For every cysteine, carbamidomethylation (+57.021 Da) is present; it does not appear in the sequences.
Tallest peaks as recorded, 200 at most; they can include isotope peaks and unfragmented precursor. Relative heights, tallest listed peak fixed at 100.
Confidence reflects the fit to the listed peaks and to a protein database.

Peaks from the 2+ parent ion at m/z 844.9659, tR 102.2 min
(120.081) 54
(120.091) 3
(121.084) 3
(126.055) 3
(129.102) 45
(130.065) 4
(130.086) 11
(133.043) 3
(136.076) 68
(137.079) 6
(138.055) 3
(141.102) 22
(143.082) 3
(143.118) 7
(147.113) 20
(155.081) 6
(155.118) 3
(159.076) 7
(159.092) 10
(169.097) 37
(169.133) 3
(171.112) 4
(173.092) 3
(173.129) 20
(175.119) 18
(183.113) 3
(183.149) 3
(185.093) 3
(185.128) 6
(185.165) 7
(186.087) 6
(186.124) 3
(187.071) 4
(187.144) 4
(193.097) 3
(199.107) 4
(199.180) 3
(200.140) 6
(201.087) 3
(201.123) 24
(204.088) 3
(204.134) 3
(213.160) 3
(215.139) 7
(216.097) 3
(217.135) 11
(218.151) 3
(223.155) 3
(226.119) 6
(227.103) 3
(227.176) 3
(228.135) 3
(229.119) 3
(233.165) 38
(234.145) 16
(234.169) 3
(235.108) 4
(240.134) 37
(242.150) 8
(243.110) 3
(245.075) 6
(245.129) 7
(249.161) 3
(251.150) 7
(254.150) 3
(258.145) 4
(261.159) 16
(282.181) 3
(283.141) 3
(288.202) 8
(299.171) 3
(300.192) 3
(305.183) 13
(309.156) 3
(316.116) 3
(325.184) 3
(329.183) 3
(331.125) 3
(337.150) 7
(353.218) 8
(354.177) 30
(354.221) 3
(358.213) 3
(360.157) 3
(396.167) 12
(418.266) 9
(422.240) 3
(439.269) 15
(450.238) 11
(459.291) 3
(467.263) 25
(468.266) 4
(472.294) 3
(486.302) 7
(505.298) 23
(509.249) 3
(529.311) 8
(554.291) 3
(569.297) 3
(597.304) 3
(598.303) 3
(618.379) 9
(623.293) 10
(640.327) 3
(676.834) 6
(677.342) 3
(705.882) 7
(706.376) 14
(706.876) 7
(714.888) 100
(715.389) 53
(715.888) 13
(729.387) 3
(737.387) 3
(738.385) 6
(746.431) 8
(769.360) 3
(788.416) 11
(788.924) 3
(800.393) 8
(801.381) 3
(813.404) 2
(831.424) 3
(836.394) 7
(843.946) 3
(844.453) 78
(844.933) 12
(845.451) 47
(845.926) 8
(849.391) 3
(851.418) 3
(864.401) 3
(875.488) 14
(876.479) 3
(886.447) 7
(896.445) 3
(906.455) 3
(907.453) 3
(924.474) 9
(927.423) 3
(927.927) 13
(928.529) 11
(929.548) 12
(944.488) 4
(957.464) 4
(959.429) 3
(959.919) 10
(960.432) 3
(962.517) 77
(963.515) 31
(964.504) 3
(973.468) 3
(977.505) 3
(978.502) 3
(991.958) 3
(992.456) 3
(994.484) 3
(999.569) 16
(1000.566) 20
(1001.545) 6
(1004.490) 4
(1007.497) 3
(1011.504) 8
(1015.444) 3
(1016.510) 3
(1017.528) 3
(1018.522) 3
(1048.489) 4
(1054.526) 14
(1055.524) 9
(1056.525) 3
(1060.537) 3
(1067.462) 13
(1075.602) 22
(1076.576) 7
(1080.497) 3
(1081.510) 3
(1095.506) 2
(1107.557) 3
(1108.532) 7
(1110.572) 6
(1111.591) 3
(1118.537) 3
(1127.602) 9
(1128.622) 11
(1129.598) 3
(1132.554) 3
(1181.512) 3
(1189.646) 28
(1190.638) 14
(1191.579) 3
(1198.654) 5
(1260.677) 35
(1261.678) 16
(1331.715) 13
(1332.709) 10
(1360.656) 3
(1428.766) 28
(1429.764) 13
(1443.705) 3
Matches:
1. LFPAANISEQISLASK: 99%
Modifications: none | Elemental formula: C76H125N19O24 | Bonds covered: 15 of 15 | Order not fixed by the main ion series: none
Ion assignments: 714.888 is y14^2 | 962.517 is y9 | 120.081 is imm. F | 715.389 is y14^2 isotope | 129.102 is y1-H2O | 233.165 is a2 | 169.097 is PA internal | 240.134 is PAA internal | 1260.677 is y12 | 963.515 is y9 isotope | 354.177 is PAAN internal | 1428.766 is y14 | 1189.646 is y11 | 467.263 is PAANI internal | 201.123 is IS internal | 505.298 is y5 | 1075.602 is y10 | 141.102 is PA-CO internal | 147.113 is y1 | 173.129 is IS-CO internal | 261.159 is b2 | 1261.678 is y12 isotope | 234.145 is y2 | 1054.526 is b10-NH3 | 706.376 is y14-NH3^2 | 875.488 is y8 | 305.183 is y3 | 715.888 is y14^2 2nd isotope | 1331.715 is y13 | 1429.764 is y14 isotope | 217.135 is FP-CO internal | 130.086 is y1-NH3 | 788.416 is y15^2 | 1332.709 is y13 isotope | 618.379 is y6 | 418.266 is y4 | 1055.524 is b10-NH3 isotope | 746.431 is y7 | 242.150 is QI internal | 159.076 is AS internal | 245.129 is FP internal | 706.876 is y14-NH3^2 isotope | 705.882 is y14-H2O^2 | 186.087 is AN internal | 185.128 is LA internal | 200.140 is NI-CO internal | 468.266 is PAANI internal isotope | 329.183 is QIS internal | 788.924 is y15^2 isotope | 183.113 is IS-H2O internal | 228.135 is NI internal | 234.169 is a2 isotope | 1056.525 is b10-NH3 2nd isotope | 554.291 is PAANIS internal | 597.304 is b6-NH3 | 358.213 is b3 | 143.082 is AA internal | 121.084 is imm. F isotope | 299.171 is ANI internal

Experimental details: Cleavage enzyme: trypsin.